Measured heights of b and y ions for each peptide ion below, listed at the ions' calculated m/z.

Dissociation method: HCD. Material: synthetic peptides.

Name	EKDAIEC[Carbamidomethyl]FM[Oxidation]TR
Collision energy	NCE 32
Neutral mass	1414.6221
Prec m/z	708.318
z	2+
Mass,rel. int.,annotation
175.119,10,y1
258.145,14,b2
276.167,7,y2
373.172,29,b3
423.202,8,y3
444.209,16,b4
557.293,9,b5
570.270,13,y4
643.797,20,y10 2+
686.336,3,b6
730.301,37,y5
859.344,100,y6
972.428,41,y7
1043.465,31,y8
1158.492,60,y9

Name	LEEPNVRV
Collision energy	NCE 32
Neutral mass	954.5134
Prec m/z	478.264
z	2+
Mass,rel. int.,annotation
243.134,52,b2
274.187,10,y2
292.679,15,y5 2+
372.177,4,b3
373.256,7,y3
421.722,26,y7 2+
487.299,8,y4
584.352,100,y5
713.394,57,y6
842.437,42,y7

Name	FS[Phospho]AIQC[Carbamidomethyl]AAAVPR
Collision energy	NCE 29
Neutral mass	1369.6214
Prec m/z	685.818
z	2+
Mass,rel. int.,annotation
175.119,7,y1
272.172,56,y2
315.074,5,b2
371.240,17,y3
386.111,3,b3
436.724,9,y8 2+
442.277,19,y4
499.195,3,b4
513.314,24,y5
584.352,31,y6
744.382,72,y7
872.441,100,y8
985.525,22,y9
1056.562,8,y10

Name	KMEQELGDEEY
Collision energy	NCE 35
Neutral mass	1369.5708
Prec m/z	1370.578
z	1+
Mass,rel. int.,annotation
182.081,9,y1
260.143,25,b2
311.124,3,y2
389.185,34,b3
440.166,2,y3
517.244,39,b4
612.215,6,y5
646.286,82,b5
725.299,16,y6
759.371,90,b6
816.392,33,b7
854.341,4,y7
931.419,100,b8
982.400,6,y8
1060.462,34,b9
1189.504,37,b10

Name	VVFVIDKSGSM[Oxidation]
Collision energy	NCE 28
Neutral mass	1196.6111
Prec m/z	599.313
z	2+
Mass,rel. int.,annotation
166.053,9,y1
199.144,90,b2
253.085,4,y2
310.107,2,y3
346.213,72,b3
377.176,5,y7 2+
397.139,7,y4
426.710,2,y8 2+
445.281,20,b4
500.244,16,y9 2+
525.234,11,y5
549.779,1,y10 2+
558.365,2,b5
640.261,45,y6
753.345,100,y7
852.413,34,y8
999.482,58,y9
1098.550,2,y10

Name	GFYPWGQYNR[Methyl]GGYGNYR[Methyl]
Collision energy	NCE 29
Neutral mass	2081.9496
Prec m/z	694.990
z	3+
Mass,rel. int.,annotation
189.135,2,y1
205.097,6,b2
368.160,4,b3
542.768,2,y9 2+
624.299,6,y10 2+
688.329,4,y11 2+
708.314,2,b6
716.839,42,y12 2+
800.369,2,y7
809.879,30,y13 2+
858.406,100,y14 2+
939.937,8,y15 2+